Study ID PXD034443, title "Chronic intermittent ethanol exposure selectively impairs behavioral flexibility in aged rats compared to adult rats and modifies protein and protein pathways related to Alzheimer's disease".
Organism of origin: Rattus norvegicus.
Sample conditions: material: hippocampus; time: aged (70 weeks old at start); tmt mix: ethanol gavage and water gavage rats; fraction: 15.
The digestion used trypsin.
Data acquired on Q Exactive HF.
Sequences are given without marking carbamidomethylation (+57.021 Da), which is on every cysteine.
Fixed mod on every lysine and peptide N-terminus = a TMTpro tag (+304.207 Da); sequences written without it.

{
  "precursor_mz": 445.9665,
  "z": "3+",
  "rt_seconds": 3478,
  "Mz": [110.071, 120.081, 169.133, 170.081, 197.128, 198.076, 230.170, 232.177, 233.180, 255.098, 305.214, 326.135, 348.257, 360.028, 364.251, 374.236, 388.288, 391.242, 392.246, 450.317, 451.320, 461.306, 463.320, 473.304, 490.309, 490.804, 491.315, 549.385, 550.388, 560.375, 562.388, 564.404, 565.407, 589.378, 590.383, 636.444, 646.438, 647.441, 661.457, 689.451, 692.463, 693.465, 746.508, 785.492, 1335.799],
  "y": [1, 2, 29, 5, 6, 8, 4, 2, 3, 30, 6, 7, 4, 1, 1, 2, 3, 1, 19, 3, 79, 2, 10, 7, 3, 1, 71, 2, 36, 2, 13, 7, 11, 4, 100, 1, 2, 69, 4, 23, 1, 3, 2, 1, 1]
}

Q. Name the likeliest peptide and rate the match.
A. {"SVVVPVK": "99%"}

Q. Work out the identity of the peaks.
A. 451.320 (y1); 550.388 (y2); 647.441 (y3); 746.508 (y4); 392.246 (b1); 491.315 (b2); 590.383 (b3); 689.451 (b4); 473.304 (b2-H2O); 364.251 (a1); 463.320 (a2); 562.388 (a3); 661.457 (a4); 169.133 (int(VP-CO)); 197.128 (int(VP)); 305.214 (cleaved tag)

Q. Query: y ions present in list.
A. y1, y2, y3 and y4.

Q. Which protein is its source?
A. Neurobeachin (Nbea, A0A8I6AP41), residues 1779 to 1785.